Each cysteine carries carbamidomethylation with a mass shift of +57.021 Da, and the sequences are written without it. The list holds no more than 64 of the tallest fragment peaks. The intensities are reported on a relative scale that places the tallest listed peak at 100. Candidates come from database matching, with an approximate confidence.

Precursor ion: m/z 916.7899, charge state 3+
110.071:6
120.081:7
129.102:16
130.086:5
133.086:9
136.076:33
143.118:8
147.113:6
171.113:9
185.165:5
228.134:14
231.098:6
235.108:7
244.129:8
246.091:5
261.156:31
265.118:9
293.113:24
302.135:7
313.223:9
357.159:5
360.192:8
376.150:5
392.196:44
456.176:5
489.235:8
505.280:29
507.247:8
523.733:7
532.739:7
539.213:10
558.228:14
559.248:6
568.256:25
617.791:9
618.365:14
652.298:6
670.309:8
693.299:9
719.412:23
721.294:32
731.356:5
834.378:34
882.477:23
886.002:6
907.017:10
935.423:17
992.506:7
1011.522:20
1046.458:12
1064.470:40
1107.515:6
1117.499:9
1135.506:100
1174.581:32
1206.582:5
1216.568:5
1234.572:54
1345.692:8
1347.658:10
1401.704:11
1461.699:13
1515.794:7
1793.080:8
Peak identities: y1 +K (147.113); y2 +N (261.156); y3 +M (392.196); y4 +I (505.280); y5 +L (618.365); y6 +T (719.412); y7 +Y (882.477); y8 +E (1011.522); y9 +Y (1174.581); y12 +GGI (1401.704); b5 (558.228); b6 +Y (721.294); b7 +I (834.378); b8 +T (935.423); b9 +E (1064.470); b9(2+) (532.739); b10 +A (1135.506); b10(2+) (568.256); b11 +V (1234.572); b11(2+) (617.791); b12 +L (1347.658); b14 +GG (1461.699); b14(2+) (731.356); y1-18 (129.102); y1-17 (130.086); y2-17 (244.129); b9-18 (1046.458); b9-18(2+) (523.733); b10-18 (1117.499); b10-18(2+) (559.248); b11-18 (1216.568); a2 (235.108); a6 (693.299); a10 (1107.515); a11 (1206.582); int AV-28 (143.118); int AV (171.113); int LGG (228.134); int TE (231.098); int MN (246.091); int YT (265.118); int YE (293.113); int TEA (302.135); int YEY (456.176); int YITE (507.247); imm H (110.071); imm F (120.081); imm Y (136.076)
Putative peptide: DFGTHYITEAVLGGIYEYTLIMNK
Probability correct: 0.99
Monoisotopic mass: 2747.3517 Da | Intensity explained: 87% | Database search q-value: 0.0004 | Neutral mass: 2747.348 Da

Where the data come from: Digestion was done with trypsin. The peptides were measured on Q Exactive.